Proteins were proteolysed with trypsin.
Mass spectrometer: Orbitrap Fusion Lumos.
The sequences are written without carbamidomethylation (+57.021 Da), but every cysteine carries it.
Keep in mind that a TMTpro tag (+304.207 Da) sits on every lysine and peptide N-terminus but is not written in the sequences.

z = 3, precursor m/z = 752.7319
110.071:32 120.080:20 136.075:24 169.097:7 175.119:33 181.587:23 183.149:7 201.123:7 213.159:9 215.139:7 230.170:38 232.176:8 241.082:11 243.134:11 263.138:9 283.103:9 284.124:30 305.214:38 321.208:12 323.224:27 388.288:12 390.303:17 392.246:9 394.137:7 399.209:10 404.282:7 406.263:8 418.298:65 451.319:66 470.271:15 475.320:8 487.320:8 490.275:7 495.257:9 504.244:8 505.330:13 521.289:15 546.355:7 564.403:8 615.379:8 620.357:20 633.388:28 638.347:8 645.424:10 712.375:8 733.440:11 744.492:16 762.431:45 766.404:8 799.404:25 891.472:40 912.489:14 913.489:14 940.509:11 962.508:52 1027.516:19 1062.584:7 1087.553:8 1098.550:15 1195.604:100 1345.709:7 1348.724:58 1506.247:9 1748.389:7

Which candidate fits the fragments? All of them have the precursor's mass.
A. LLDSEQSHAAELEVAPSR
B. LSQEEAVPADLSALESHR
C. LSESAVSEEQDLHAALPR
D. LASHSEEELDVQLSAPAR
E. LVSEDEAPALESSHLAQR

B fits best. Ion types: b and y; matched: 3 for A, 14 for B, 3 for C, 2 for D and 3 for E.

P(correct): 99%
Ion assignments:
110.071: H immonium
169.097: int(PA)
175.119: y1
201.123: int(LS)
215.139: int(LE-CO)
243.134: int(LE)
284.124: int(PAD)
305.214: tag ion
390.303: a1
399.209: y3
418.298: b1
487.320: b2-H2O
505.330: b2
615.379: b3-H2O
633.388: b3
712.375: y6
762.431: b4
799.404: y7
891.472: b5
912.489: y8
913.489: y8+i
962.508: b6
1027.516: y9
1098.550: y10
1195.604: y11